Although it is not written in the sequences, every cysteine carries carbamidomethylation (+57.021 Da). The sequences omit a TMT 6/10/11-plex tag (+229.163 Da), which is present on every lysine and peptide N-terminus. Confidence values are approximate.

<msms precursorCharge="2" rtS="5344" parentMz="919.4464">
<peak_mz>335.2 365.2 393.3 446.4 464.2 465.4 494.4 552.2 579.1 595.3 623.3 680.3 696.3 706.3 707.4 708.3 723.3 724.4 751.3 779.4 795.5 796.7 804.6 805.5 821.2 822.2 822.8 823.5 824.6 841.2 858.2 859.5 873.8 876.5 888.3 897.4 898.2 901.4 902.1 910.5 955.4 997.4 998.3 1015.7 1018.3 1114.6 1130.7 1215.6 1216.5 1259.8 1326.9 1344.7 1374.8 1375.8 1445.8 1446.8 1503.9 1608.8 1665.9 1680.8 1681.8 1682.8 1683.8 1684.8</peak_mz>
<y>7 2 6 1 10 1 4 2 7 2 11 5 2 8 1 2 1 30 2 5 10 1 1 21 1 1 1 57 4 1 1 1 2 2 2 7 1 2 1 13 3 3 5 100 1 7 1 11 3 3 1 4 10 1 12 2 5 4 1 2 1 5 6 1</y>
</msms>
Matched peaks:
m/z 335.2: y2 +CR
m/z 464.2: y3 +E
m/z 579.1: y4 +D
m/z 708.3: y5 +E
m/z 1015.7: y8 +PPL
m/z 1114.6: y9 +V
m/z 1215.6: y10 +T
m/z 1344.7: y11 +E
m/z 1445.8: y12 +T
m/z 393.3: b1 +Y
m/z 494.4: b2 +T
m/z 623.3: b3 +E
m/z 724.4: b4 +T
m/z 823.5: b5 +V
m/z 1259.8: b9
m/z 1374.8: b10 +D
m/z 1503.9: b11 +E
m/z 997.4: y8-H2O
m/z 706.3: b4-H2O
m/z 805.5: b5-H2O
m/z 365.2: a1
m/z 595.3: a3
m/z 696.3: a4
m/z 795.5: a5
m/z 910.5: parent-H2O(2+)
m/z 465.4: y3 13C
m/z 707.4: b4-H2O 13C
m/z 824.6: b5 13C
m/z 1216.5: y10 13C
m/z 1375.8: b10 13C
m/z 1446.8: y12 13C
ID: YTETVPPLEDECR (99%)
Mods: only the fixed ones; Formula: C76[13C]4H125N18[15N]O28S; Calculated monoisotopic mass: 1836.8767 Da; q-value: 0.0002; Species: Paratrimastix pyriformis; Neutral mass: 1836.878 Da; Order not fixed by the main ion series: P6-L8, C12-R13

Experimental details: The sample analysed here came from Paratrimastix pyriformis. Recorded for this sample: material: cells; tmt channels: differential centrifugation subcellular fractions (LOPIT). The proteins underwent trypsin digestion. Instrument: Orbitrap Fusion, CID. The fragment scans are low resolution (about ±0.5 m/z).